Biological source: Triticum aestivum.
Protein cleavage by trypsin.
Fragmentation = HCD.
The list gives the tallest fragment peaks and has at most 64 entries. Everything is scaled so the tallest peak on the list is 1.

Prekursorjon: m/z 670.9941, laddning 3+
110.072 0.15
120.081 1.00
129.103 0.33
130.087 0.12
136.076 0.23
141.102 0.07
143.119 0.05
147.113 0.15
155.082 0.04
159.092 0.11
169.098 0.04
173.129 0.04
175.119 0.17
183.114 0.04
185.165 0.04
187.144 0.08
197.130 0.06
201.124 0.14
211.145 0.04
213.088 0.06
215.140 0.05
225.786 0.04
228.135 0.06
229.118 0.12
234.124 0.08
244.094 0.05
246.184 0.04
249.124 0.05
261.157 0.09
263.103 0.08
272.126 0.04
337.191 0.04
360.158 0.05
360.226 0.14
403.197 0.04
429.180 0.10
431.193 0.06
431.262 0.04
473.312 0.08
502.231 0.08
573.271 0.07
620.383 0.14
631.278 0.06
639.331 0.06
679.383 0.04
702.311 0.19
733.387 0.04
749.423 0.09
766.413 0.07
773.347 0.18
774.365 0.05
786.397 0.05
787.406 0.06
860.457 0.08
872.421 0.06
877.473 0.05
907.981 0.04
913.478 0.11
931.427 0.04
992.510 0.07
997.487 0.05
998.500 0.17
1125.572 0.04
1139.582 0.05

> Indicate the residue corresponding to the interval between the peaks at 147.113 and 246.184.
Observed difference: 99.071. Matching residue: valine (V). Residue mass: 99.068.

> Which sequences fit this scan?
APDFAAEAVFDQEFINVK (very strong, 99%)

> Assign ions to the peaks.
immonium F 120.08; y1-H2O+ 129.10; y1-NH3+ 130.09; a2+ 141.10; y1+ 147.11; b2+ 169.10; internal-PD 213.09; internal-IN 228.14; internal-DQ 244.09; y2+ 246.18; internal-DF 263.10; internal-AAE 272.13; internal-PDF 360.16; y3+ 360.23; a4+ 403.20; b4+ 431.19; y4+ 473.31; b5+ 502.23; b6+ 573.27; y5+ 620.38; internal-PDFAAE 631.28; b7+ 702.31; y6+ 749.42; b8+ 773.35; y7-NH3+ 860.46; b9+ 872.42; y7+ 877.47; y8+ 992.51; y9+ 1139.58

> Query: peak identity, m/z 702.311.
The ion b7+ accounts for m/z 702.311: the first 7 residues (APDFAAE), charge 1+.

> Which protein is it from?
2-Cys peroxiredoxin BAS1, chloroplastic (TSA, P80602), residues 24 to 41; number of other genes with the same peptide: 3.

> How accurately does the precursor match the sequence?
Theoretical m/z 670.9984; mass error -6.5 ppm.

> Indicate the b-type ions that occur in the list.
b2, b4, b5, b6, b7, b8 and b9.